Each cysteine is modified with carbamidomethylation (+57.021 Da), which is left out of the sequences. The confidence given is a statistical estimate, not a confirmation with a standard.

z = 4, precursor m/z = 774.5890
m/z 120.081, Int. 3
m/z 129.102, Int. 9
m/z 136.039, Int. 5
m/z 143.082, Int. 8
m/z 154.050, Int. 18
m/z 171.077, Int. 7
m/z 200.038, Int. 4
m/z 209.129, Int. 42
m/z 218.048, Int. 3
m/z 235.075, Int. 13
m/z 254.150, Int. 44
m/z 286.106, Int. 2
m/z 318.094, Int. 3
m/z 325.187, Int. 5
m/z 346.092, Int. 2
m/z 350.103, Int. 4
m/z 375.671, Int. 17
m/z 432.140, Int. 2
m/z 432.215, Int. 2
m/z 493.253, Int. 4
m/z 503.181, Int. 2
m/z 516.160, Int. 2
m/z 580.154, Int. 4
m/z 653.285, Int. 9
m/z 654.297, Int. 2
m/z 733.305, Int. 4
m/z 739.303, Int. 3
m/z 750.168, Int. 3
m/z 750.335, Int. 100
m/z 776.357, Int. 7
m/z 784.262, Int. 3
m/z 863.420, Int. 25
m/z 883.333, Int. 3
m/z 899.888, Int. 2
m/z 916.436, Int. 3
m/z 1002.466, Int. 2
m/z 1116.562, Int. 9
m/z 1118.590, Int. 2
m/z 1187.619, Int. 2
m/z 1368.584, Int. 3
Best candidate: SM[+15.9949]DQDFGVVKEEIS[+79.9663]DDNARLPCFNGR, 0.60; something else, 0.40
Precursor neutral mass: 3094.327 Da
Ion assignments:
  120.081 imm. F
  171.077 b2-CH4SO
  235.075 b2
  286.106 b3-CH4SO
  350.103 b3
  375.671 y6++
  432.215 y7++
  493.253 y4
  653.285 y5
  733.305 y6-NH3
  750.335 y6
  863.420 y7

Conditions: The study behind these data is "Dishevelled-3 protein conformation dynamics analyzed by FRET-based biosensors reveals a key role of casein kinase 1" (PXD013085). Taxonomy: Homo sapiens. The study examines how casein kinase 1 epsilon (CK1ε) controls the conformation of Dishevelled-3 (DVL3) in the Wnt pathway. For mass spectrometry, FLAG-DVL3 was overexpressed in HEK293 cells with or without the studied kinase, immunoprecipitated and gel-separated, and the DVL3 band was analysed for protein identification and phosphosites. Digested with trypsin. How were the ions fragmented? By HCD.